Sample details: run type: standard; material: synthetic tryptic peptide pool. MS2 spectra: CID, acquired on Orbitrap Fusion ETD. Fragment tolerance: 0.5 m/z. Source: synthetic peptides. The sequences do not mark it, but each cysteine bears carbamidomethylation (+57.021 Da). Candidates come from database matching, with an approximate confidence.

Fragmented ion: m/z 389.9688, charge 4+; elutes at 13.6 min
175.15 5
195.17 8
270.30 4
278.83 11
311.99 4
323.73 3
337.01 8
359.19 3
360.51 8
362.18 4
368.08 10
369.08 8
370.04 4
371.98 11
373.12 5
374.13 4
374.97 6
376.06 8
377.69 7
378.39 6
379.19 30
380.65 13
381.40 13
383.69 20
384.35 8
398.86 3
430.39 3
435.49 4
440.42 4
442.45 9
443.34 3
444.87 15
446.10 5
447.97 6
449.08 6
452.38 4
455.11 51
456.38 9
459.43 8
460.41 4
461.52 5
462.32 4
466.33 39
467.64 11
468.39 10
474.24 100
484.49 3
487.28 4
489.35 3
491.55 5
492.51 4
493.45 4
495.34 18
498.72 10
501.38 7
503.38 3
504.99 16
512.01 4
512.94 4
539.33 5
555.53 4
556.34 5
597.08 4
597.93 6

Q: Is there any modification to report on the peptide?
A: No, none to report.

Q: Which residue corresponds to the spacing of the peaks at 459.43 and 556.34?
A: gap=96.91; residue=proline (P); residue mass=97.05

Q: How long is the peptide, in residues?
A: 15 amino acid residues.

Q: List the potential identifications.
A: HGPRTPGGQLPGARR (firm)

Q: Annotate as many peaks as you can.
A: {"y14+++": 474.24, "y13+++": 455.11, "y10++": 504.99, "b9++": 444.87, "b8++": 380.65, "y5++": 278.83, "y9++": 456.38, "y4": 459.43, "b2": 195.17, "y5": 556.34, "y1": 175.15}

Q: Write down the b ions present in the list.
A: b2, b8 and b9.

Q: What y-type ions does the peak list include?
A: y1, y4, y5, y9, y10, y13 and y14.